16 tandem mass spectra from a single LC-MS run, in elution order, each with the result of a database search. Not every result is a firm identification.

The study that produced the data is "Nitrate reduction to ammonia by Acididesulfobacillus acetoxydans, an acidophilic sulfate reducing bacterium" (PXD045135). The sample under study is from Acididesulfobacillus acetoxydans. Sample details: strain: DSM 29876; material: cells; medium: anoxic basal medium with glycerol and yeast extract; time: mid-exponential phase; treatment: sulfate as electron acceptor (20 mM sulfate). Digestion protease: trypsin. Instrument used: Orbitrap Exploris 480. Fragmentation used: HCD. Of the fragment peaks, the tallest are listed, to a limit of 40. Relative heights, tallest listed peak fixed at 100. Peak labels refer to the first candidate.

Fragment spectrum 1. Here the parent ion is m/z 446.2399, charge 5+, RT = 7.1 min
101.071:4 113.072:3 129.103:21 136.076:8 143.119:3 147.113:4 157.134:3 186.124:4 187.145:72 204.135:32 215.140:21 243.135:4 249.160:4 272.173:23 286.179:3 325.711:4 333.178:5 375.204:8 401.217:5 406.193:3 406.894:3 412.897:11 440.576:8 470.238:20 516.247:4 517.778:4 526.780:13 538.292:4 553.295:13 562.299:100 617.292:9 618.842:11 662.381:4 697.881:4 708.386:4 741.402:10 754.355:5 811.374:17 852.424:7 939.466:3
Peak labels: Q immonium (101.071), y1-H2O (129.103), Y immonium (136.076), y1 (147.113), a2 (249.160), y10-NH3(2+) (538.292), y7 (708.386)
Call: YINRLDASTTQQKPANAAHK
Posterior probability: 0.60
Competing matches: none
Further peaks fit a co-eluting peptide: TLALKGHTDEPR (3+), giving b2 (215.140), y2 (272.173), b3 (286.179), y3 (401.217), y5 (617.292), y7 (811.374), y8 (939.466)

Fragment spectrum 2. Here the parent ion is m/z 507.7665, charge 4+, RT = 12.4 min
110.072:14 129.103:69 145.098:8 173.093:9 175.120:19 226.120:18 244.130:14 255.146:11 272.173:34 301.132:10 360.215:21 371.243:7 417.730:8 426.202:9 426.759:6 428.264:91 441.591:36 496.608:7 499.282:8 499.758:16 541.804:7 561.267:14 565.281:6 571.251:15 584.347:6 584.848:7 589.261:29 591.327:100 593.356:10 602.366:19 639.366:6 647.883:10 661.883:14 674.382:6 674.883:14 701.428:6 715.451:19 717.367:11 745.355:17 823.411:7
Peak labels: H immonium (110.072), y1-H2O (129.103), y7 (823.411)
Call: EGIQNKLYKMPENAQHK
Posterior probability: 0.60
Competing matches: none

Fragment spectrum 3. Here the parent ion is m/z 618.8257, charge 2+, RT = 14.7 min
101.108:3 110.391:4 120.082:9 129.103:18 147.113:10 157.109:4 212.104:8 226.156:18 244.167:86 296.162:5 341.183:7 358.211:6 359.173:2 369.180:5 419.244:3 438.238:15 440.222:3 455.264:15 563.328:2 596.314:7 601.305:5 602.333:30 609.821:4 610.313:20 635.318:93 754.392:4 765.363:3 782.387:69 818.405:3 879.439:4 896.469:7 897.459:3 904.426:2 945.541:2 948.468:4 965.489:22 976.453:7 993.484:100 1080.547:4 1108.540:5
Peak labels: K immonium (101.108), F immonium (120.082), y1-H2O (129.103), y1 (147.113), PN internal (212.104), y2-H2O (226.156), y2 (244.167), y3-NH3 (341.183), y3 (358.211), FPN internal (359.173), b3 (419.244), y4-NH3 (438.238), b7(2+) (440.222), y4 (455.264), y5 (602.333), precursor-H2O(2+) (609.821), precursor-NH3(2+) (610.313), b5 (635.318), a6 (754.392), b6-NH3 (765.363), b6 (782.387), y7 (818.405), b7 (879.439), a8 (965.489), b8-NH3 (976.453), b8 (993.484), y9 (1080.547)
Call: RYVTDFPNPK
Posterior probability: 0.99
Competing matches: none
Precursor error: +5.6 ppm
Share of listed intensity explained: 91%
Protein match: D-3-phosphoglycerate dehydrogenase (DEACI_0272, A0A8S0XAA9)
Protein positions: 249-258
Species: Acididesulfobacillus acetoxydans

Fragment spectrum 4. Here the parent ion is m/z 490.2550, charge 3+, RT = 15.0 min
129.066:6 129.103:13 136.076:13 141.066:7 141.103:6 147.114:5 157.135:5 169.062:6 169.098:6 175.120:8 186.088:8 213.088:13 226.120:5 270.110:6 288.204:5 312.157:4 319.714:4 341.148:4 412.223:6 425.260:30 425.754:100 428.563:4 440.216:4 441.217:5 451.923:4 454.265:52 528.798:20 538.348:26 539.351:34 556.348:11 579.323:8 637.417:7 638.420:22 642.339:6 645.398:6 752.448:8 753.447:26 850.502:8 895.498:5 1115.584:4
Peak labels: y1-H2O (129.103), Y immonium (136.076), y1 (147.114), b2-NH3 (169.062), b2 (186.088), y12(3+) (428.563), y12(2+) (642.339), y6 (645.398), y8 (895.498), y10 (1115.584)
Call: ANPAGYSYDLAKAK
Posterior probability: 0.90
Competing matches: none
Precursor error: +5.0 ppm
Share of listed intensity explained: 14%
Protein match: Periplasmic oligopeptide-binding protein (DEACI_1014, A0A8S0WWL1)
Protein positions: 375-388
Species: Acididesulfobacillus acetoxydans

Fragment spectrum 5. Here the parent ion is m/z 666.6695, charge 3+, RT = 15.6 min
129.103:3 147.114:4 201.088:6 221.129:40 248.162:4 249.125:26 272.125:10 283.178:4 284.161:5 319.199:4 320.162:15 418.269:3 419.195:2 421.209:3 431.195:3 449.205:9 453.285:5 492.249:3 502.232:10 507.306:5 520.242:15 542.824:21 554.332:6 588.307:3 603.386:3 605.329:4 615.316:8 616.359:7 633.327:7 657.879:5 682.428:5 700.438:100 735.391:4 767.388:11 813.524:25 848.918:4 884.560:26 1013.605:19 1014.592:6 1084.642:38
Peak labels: b3-H2O (284.161), y14(2+) (767.388), y15(2+) (848.918)
Call: STIYPQM[+15.9949]VGHTIAVHDGR
Posterior probability: 0.60
Competing matches: none
Further peaks fit a co-eluting peptide: TFAEALPGKVATK (2+), giving y1 (147.114), y2 (248.162), b2 (249.125), y3 (319.199), b3 (320.162), y4 (418.269), b4 (449.205), b5 (520.242), y6 (603.386), b6 (633.327), y7 (700.438), y8 (813.524), y9 (884.560), y10 (1013.605), y11 (1084.642)

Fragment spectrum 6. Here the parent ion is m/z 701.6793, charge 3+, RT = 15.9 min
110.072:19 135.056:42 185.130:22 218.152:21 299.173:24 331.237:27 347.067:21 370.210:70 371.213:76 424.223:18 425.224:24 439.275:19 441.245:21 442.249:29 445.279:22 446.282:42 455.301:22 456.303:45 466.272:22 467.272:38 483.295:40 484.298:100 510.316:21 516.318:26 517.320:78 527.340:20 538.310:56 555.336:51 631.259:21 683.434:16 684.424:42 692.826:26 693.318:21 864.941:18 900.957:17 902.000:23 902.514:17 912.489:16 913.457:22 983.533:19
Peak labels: y2 (218.152), y5-NH3 (555.336), y18(2+) (864.941), y9 (912.489), y10 (983.533)
Call: SSEAGLNEAGFGAGPGETRPAK
Posterior probability: 0.60
Competing matches: none

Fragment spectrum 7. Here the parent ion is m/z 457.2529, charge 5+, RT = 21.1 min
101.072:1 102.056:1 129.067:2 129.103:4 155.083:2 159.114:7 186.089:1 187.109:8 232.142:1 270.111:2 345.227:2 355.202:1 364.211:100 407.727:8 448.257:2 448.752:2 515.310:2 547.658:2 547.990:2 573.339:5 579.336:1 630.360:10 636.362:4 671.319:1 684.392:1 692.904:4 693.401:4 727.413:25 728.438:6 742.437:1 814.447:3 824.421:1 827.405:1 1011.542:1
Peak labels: a2 (101.072), E immonium (102.056), b2 (129.067), y1-H2O (129.103), b3 (186.089), y9(2+) (515.310), y10(2+) (579.336), y11(2+) (636.362), y12-NH3(2+) (684.392), y12(2+) (692.904), y12(2+) 13C (693.401), y13(2+) (742.437)
Call: AGGERAQEVLNQAREEAVKVK
Posterior probability: 0.90
Competing matches: none
Precursor error: +6.2 ppm
Share of listed intensity explained: 12%
Protein match: ATP synthase subunit b (atpF, A0A8S0X330)
Protein positions: 84-104
Species: Acididesulfobacillus acetoxydans
Further peaks fit a co-eluting peptide: VSPGDILGR (2+), giving b2 (187.109), y2 (232.142), y3 (345.227), y5 (573.339), y6 (630.360), y7 (727.413), y8 (814.447)

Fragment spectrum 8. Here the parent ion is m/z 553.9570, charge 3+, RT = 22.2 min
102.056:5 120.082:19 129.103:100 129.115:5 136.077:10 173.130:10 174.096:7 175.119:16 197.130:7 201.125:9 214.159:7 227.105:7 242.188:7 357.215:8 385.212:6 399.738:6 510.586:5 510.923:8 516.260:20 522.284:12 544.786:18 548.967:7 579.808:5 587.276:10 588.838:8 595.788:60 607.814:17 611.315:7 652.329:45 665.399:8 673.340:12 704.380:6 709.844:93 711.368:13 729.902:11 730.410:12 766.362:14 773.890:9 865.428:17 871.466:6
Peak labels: E immonium (102.056), F immonium (120.082), R immonium (129.115), y1 (175.119), PE internal (227.105), b2 (242.188), b3 (357.215), y12(3+) (516.260), y9-NH3(2+) (587.276), y9(2+) (595.788), y10(2+) (652.329), y5 (704.380), y11(2+) (709.844), y12(2+) (773.890)
Call: LKDLPEEMFPRER
Posterior probability: 0.99
Competing matches: none
Precursor error: +2.5 ppm
Share of listed intensity explained: 48%
Protein match: RadC-like JAB domain protein (DEACI_0061, A0A8S0W632)
Protein positions: 6-18
Species: Acididesulfobacillus acetoxydans

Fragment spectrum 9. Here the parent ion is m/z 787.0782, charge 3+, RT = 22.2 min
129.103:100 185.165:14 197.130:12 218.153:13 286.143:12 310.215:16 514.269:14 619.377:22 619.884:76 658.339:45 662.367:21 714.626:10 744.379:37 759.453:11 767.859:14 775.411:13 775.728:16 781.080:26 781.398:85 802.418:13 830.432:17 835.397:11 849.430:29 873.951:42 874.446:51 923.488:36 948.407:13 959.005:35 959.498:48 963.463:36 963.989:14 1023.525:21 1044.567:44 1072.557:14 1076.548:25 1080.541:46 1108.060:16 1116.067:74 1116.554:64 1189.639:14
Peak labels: y1-H2O (129.103), LGD internal (286.143), b5 (514.269), b13(2+) (658.339), y5 (662.367), y21(3+) (744.379), precursor-H2O(3+) (781.080), precursor-NH3(3+) (781.398), y15(2+) (830.432), b17(2+) (849.430), y16(2+) (873.951), y16(2+) 13C (874.446), y17(2+) (923.488), y18(2+) (959.005), y19(2+) (1023.525), y9 (1044.567), y20(2+) (1080.541), y21(2+) (1116.067)
Call: KANEAVSGLSSRDPLGDIDRMK
Posterior probability: 0.90
Competing matches: none
Precursor error: +7.0 ppm
Share of listed intensity explained: 60%
Protein match: PspA/IM30 family (DEACI_2451, A0A8S0WGD1)
Protein positions: 165-186
Species: Acididesulfobacillus acetoxydans

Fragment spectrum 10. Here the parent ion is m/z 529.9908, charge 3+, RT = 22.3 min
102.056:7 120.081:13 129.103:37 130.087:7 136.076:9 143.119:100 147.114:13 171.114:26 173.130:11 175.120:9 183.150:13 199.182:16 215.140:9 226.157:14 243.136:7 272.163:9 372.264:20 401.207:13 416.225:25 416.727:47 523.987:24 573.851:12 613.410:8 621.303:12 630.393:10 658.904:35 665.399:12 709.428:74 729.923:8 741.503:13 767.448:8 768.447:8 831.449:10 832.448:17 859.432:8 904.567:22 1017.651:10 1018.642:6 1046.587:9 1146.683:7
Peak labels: E immonium (102.056), y1-H2O (129.103), y1-NH3 (130.087), Y immonium (136.076), a2 (143.119), y1 (147.114), b2 (171.114), LT internal (215.140), PK internal (226.157), LE internal (243.136), b3 (272.163), y3 (372.264), TGLE internal (401.207), precursor-H2O(3+) (523.987), y9(2+) (573.851), y5 (613.410), y10(2+) (630.393), y11(2+) (658.904), y12(2+) (709.428), y6 (741.503), y7 (904.567), y8 (1017.651)
Call: GLTGLEIYKQLPKK
Posterior probability: 0.99
Competing matches: none
Precursor error: +6.9 ppm
Share of listed intensity explained: 67%
Protein match: CO dehydrogenase/acetyl-CoA synthase delta subunit, TIM barrel (DEACI_1303, A0A8S0VXF1)
Protein positions: 2-15
Species: Acididesulfobacillus acetoxydans

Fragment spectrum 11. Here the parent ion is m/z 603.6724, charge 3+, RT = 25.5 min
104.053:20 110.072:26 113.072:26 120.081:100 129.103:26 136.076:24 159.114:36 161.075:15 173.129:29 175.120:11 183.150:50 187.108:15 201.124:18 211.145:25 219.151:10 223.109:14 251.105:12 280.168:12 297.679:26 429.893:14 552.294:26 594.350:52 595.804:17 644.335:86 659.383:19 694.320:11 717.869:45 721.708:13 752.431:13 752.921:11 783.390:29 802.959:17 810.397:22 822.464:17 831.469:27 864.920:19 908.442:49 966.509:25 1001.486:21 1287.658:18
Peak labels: F immonium (120.081), y1-H2O (129.103), y11(2+) (659.383), y13(2+) (752.431), y14(2+) (802.959), y15-H2O(2+) (822.464), y15(2+) (831.469)
Call: FGTSVETLDKLRPAFK
Posterior probability: 0.90
Competing matches: none
Precursor error: +6.7 ppm
Share of listed intensity explained: 21%
Protein match: Acetyl-CoA acetyltransferase (DEACI_1120, A0A8S0XVR6)
Protein positions: 222-237
Species: Acididesulfobacillus acetoxydans

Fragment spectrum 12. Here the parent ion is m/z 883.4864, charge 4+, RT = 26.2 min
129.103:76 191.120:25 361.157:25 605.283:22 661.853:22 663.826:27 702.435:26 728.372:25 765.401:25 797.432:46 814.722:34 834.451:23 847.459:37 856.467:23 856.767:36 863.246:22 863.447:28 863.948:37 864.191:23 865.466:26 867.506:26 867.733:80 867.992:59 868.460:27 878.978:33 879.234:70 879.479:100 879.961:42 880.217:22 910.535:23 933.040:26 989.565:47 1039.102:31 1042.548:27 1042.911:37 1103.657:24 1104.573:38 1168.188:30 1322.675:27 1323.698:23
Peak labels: b3 (361.157), b5 (605.283), y12(2+) (661.853), y7 (797.432), b15(2+) (834.451), y8 (868.460), precursor-H2O(4+) (878.978), precursor-NH3(4+) (879.234), precursor-NH3(4+) 13C (879.479), y12 (1322.675), b24-NH3(2+) (1323.698)
Call: NM[+15.9949]VMILAAVKPQVQQVSQVQPTQQAPQAQPTR
Posterior probability: 0.55
Competing matches: none

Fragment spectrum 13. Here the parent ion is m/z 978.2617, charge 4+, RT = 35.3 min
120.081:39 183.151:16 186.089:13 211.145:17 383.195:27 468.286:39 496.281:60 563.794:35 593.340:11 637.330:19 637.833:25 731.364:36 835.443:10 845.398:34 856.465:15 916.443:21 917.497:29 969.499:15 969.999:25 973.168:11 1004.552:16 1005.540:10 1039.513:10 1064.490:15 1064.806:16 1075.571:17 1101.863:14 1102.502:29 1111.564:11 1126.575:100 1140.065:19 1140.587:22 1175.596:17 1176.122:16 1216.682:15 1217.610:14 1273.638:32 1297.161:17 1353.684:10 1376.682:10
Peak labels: F immonium (120.081), a2 (183.151), QG internal (186.089), b2 (211.145), b4 (383.195), a5 (468.286), b5 (496.281), y11(2+) (563.794), b6 (593.340), y12(2+) (637.330), y12(2+) 13C (637.833), y7 (731.364), y8 (845.398), y9 (916.443), b10 (1004.552), y11 (1126.575), y12 (1273.638)
Call: PIDGLPPVQSPQQQLLQQQEQGQVFPLANPASEEAK
Posterior probability: 0.90
Competing matches: none
Precursor error: +6.9 ppm
Share of listed intensity explained: 59%
Protein match: FlaG protein (DEACI_2062, A0A8S0XD64)
Protein positions: 2-37
Species: Acididesulfobacillus acetoxydans

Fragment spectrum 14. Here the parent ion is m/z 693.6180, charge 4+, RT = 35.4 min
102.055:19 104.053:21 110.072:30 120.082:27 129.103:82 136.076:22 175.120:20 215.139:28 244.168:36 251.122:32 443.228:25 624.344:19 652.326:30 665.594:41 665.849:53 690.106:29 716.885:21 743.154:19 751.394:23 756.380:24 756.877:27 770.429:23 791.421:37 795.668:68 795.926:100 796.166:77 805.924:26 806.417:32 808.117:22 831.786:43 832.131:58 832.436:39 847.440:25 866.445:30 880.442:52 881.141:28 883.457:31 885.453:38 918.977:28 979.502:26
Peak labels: E immonium (102.055), M immonium (104.053), H immonium (110.072), F immonium (120.082), y1 (175.120), a2 (251.122), y7(2+) (443.228), y13(2+) (756.380), y13(2+) 13C (756.877), y14(2+) (805.924), y21(3+) (808.117), y22(3+) (831.786), b23(3+) (866.445), y7 (885.453)
Call: MFADLKDIVKVTTSVTHPDQEQLR
Posterior probability: 0.90
Competing matches: none
Precursor error: +3.8 ppm
Share of listed intensity explained: 27%
Protein match: PrkA serine protein kinase C-terminal domain (DEACI_1900, A0A8S0XBH5)
Protein positions: 577-600
Species: Acididesulfobacillus acetoxydans

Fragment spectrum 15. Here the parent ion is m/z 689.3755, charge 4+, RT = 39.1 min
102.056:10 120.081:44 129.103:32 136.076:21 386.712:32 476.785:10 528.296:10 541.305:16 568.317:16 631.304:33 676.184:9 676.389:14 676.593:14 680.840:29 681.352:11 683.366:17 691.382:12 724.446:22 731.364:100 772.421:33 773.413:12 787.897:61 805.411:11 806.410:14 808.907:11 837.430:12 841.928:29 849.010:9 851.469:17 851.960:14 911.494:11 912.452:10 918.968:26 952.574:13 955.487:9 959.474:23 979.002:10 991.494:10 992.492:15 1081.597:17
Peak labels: E immonium (102.056), b8(2+) (476.785), b9(2+) (541.305), y11(2+) (631.304), y12(2+) (680.840), b6 (724.446), y13(2+) (731.364), y14(2+) (787.897), y15(2+) (837.430), b8 (952.574), y17(2+) (959.474), b9 (1081.597)
Call: VLNRQILDEVITVGNEEALEMGRR
Posterior probability: 0.90
Competing matches: none
Precursor error: +8.5 ppm
Share of listed intensity explained: 42%
Protein match: Cysteine synthase (DEACI_2343, A0A8S0XBV4)
Protein positions: 233-256
Species: Acididesulfobacillus acetoxydans

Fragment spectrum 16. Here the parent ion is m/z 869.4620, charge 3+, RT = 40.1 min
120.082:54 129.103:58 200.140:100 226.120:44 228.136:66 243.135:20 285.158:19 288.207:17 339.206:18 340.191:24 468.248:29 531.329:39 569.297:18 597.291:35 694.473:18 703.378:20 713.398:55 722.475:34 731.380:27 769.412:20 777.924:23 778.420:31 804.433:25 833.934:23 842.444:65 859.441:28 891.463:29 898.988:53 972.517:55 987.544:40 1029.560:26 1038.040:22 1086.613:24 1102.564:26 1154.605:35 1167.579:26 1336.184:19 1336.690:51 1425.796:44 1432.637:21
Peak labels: F immonium (120.082), y1-H2O (129.103), y4 (468.248), b10(2+) (531.329), y5 (597.291), a7 (694.473), b7 (722.475), y12 (1432.637)
Call: KRGPIGIPELIDFEDESLETYGK
Posterior probability: 0.60
Competing matches: none
Further peaks fit a co-eluting peptide: NIGYGVVTPQLEEMFLEEPELVKQGGHYGIK (4+), giving b2 (228.136), b3 (285.158), b7 (703.378), b8 (804.433), y9 (987.544), y10 (1086.613), y13 (1425.796)